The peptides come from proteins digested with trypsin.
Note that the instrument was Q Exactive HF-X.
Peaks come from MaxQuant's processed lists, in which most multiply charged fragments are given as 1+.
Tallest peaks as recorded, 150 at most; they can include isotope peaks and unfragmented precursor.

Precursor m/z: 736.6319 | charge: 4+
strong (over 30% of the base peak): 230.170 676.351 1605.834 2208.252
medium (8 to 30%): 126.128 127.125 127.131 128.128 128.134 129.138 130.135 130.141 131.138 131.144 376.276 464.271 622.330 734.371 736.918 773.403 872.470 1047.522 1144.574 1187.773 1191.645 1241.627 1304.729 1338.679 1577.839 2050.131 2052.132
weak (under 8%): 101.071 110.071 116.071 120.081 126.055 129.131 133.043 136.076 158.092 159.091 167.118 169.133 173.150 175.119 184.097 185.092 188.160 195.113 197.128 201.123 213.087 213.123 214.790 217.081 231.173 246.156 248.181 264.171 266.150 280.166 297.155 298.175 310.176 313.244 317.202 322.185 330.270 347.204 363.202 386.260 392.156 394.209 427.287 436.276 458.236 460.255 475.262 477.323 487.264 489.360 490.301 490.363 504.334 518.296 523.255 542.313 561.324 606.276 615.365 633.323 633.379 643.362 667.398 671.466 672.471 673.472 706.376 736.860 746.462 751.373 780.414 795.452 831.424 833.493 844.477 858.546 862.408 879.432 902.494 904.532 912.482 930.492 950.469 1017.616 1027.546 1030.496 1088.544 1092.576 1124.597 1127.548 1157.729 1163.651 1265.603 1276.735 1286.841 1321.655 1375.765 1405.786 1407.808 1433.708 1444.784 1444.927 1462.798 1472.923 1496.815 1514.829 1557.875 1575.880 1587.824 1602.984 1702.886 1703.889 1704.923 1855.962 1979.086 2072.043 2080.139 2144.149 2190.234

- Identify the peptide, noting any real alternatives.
  (+229.16)-SFPDPVTDC(+57.02)K(+229.16)PPPPAQEFQTAR
Assignment confidence: near certain

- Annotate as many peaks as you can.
  101.071 is Q immonium, 120.081 is F immonium, 126.128 is reporter ion, 127.125 is reporter ion, 127.131 is reporter ion, 128.128 is reporter ion, 128.134 is reporter ion, 129.131 is reporter ion, 129.138 is reporter ion, 130.135 is reporter ion, 130.141 is reporter ion, 131.138 is reporter ion, 131.144 is reporter ion, 133.043 is C(cam) immonium, 158.092 is y1-NH3, 167.118 is internal PP-CO, 169.133 is internal PV-CO, 175.119 is y1, 185.092 is internal PD-CO, 195.113 is internal PP, 197.128 is internal PV, 201.123 is internal VT, 213.087 is internal PD, 217.081 is internal TD, 230.170 is whole tag, 231.173 is whole tag isotope, 246.156 is y2, 266.150 is internal PPA, 280.166 is internal PVT-H2O, 297.155 is internal PAQ, 298.175 is internal PVT, 317.202 is b1, 347.204 is y3, 363.202 is internal PPPA, 394.209 is internal PPAQ, 436.276 is a2, 458.236 is y4-NH3, 460.255 is internal PPPPA, 464.271 is b2, 475.262 is y4, 490.301 is internal C(+57.02)K(+229.16)-CO, 518.296 is internal C(+57.02)K(+229.16), 561.324 is b3, 622.330 is y5, 633.323 is internal DC(+57.02)K(+229.16), 676.351 is b4, 734.371 is internal TDC(+57.02)K(+229.16), 751.373 is y6, 773.403 is b5, 844.477 is a6, 862.408 is y7-NH3, 872.470 is b6, 879.432 is y7, 930.492 is internal PVTDC(+57.02)K(+229.16), 950.469 is y8, 1030.496 is y9-NH3, 1047.522 is y9, 1088.544 is b8, 1127.548 is y10-NH3, 1144.574 is y10, 1241.627 is y11, 1321.655 is y12-NH3, 1338.679 is y12, 1577.839 is a10, 1587.824 is b10-H2O, 1605.834 is b10, 1702.886 is b11, 1703.889 is b11 isotope, 1855.962 is y14, 2072.043 is y16

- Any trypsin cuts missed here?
  No site was missed.

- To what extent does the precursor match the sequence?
  By calculation the m/z is 736.6323, which means an error of -0.6 ppm.